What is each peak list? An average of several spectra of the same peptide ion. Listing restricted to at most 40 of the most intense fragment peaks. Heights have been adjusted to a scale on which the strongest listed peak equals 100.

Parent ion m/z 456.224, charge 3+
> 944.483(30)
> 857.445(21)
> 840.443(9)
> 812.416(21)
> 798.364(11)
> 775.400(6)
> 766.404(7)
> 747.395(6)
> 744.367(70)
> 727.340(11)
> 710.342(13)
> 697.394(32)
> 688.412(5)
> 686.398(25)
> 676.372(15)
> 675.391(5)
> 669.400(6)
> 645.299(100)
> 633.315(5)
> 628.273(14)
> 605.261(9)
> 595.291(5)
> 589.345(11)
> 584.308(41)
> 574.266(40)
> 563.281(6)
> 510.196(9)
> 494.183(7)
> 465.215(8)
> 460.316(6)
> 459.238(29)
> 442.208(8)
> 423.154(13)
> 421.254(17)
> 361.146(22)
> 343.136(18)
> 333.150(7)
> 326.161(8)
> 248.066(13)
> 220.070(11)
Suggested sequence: YVC[Carbamidomethyl]SLVADFHR, 99%
PTMs: carbamidomethylation on C3
Monoisotopic mass: 1365.6500 Da
Explained intensity: 60%
Order not shown by the fragments: Y1-C3, F9-R11
Peaks accounted for: int. C[Carbamidomethyl]S-CO at 220.070, int. C[Carbamidomethyl]S at 248.066, int. C[Carbamidomethyl]SL-H2O at 343.136, int. C[Carbamidomethyl]SL at 361.146, b3 at 423.154, y3-NH3 at 442.208, y3 at 459.238, b4 at 510.196, y4 at 574.266, b5-H2O at 605.261, y5-NH3 at 628.273, y5 at 645.299, y6-NH3 at 727.340, y6 at 744.367, y7 at 857.445, y8 at 944.483

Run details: The sample was sourced from Zea mays. Spectra were acquired by CID fragmentation.